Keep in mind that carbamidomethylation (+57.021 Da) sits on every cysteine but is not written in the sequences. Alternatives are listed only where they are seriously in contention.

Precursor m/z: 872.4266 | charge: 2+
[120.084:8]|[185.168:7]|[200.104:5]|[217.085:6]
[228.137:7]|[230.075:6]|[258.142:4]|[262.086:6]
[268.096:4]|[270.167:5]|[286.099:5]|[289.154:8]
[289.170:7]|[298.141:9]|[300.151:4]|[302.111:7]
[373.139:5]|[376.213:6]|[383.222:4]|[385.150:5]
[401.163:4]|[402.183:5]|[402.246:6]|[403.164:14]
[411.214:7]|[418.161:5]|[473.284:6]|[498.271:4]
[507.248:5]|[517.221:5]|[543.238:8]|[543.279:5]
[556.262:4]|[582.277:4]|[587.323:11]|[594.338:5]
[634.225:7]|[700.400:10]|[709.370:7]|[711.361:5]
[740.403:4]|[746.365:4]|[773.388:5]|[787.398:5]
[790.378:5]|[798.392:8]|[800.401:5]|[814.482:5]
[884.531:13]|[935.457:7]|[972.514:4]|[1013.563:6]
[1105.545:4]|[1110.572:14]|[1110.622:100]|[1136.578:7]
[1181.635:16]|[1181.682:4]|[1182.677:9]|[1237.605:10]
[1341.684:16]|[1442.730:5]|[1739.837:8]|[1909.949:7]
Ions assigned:
| m/z | ion |
|---|---|
| 262.09 | internal TC |
| 302.11 | b2 |
| 385.15 | b3-H2O |
| 402.25 | y4 |
| 403.16 | b3 |
| 473.28 | y5 |
| 587.32 | y6 |
| 634.23 | b5 |
| 700.40 | y7 |
| 884.53 | y9 |
| 1013.56 | y10 |
| 1110.62 | y11 |
| 1181.68 | y12 |
| 1341.68 | y13 |
| 1442.73 | y14 |
Possible peptides:
1) WDTCAPEALINAIGGR (confident)
Molecular formula: C75H118N22O24S
Explained intensity: 42%
Cleavages seen: 10 of 15

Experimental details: The sample was sourced from Taenia hydatigena. The digestion used trypsin. Source instrument: TripleTOF 5600.